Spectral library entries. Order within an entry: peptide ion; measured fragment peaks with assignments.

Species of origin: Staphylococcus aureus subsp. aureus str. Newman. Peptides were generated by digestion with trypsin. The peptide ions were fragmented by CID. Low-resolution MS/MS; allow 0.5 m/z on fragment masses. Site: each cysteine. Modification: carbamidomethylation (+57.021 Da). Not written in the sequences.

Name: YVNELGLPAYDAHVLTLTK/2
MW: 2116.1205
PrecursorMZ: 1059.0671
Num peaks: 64
462.29 2 y4+
530.43 2
532.17 3
542.63 3
559.18 2
574.42 2
575.45 3 y5+
591.43 2 a5+
609.51 2
619.39 3 b5+
656.34 2
659.36 2 b6-NH3+
673.40 3
674.52 3 y6+
676.42 3 b6+
687.56 2
726.57 2
744.45 5
754.49 4
755.54 3
761.57 4 a7+
765.04 4
771.54 4 b7-H2O+
772.52 12 b7-NH3+
773.62 6 b7-NH3+ M+1
789.49 14 b7+
790.49 3 b7+ M+1
806.67 8 y15++
811.69 4 y7+
849.43 2
882.55 5 y8+
917.61 2
927.92 6
928.66 5
932.54 2
997.67 4 y9+
998.62 2 y9+ M+1
1015.67 2
1024.62 3
1041.53 4
1082.67 2
1160.79 5 y10+
1161.77 4 y10+ M+1
1200.20 2
1231.71 3 y11+
1237.02 2
1265.78 2
1310.93 4 y12-H2O+
1311.95 3 y12-H2O+ M+1
1317.73 3
1318.62 3
1328.82 100 y12+
1329.78 73 y12+ M+1
1360.47 2
1441.99 5 y13+
1442.99 4 y13+ M+1
1498.89 21 y14+
1499.94 17 y14+ M+1
1542.91 2 b14+
1543.89 2 b14+ M+1
1612.84 3
1656.06 4 b15+
1657.00 3 b15+ M+1
1774.01 2
Conf.: 99%